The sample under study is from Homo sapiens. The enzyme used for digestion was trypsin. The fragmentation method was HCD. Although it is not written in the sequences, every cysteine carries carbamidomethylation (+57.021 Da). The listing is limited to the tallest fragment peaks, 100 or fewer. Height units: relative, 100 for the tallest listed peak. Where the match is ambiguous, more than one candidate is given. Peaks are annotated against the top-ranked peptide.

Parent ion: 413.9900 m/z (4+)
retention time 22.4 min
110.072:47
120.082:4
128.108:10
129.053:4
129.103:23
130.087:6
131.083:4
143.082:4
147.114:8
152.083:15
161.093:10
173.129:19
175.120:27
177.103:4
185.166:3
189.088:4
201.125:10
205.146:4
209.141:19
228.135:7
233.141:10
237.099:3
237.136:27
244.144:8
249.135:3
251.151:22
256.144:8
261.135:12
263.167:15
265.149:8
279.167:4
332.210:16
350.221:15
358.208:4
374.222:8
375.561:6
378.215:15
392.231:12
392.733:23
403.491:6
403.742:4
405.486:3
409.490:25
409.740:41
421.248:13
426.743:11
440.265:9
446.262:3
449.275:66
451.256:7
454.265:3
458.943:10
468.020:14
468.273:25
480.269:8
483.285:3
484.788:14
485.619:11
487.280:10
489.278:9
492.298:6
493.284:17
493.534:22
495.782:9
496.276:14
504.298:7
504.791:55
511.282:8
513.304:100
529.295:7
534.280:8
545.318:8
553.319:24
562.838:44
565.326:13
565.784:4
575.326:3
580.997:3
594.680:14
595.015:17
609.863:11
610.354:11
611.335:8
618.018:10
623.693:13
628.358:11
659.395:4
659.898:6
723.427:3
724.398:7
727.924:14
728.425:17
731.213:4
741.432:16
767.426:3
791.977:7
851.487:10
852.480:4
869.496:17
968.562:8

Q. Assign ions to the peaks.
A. immonium H at 110.072; a(1) at 152.083; y(1) at 175.120; b(4)^3 at 177.103; internal HV-28 at 209.141; internal VQ at 228.135; internal HV at 237.136; a(2) at 251.151; b(4)-18^2 at 256.144; b(2)-18 at 261.135; b(4)^2 at 265.149; internal VLH at 350.221; b(3)-18 at 374.222; y(9)^3 at 375.561; b(3) at 392.231; y(6)^2 at 392.733; precursor-18^4 at 409.490; precursor-17^4 at 409.740; y(10)^3 at 421.248; b(7)-17^2 at 426.743; y(7)^2 at 449.275; y(11)^3 at 458.943; y(8)-17^2 at 504.791; b(4)-18 at 511.282; y(8)^2 at 513.304; b(4) at 529.295; y(9)^2 at 562.838; b(5)-18 at 610.354; b(5) at 628.358; y(6)-17 at 767.426; b(7)-18 at 851.487; b(7)-17 at 852.480; b(7) at 869.496

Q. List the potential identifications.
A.
1. [+42.0106]-HVLHVQLNRPNKR, probability 0.90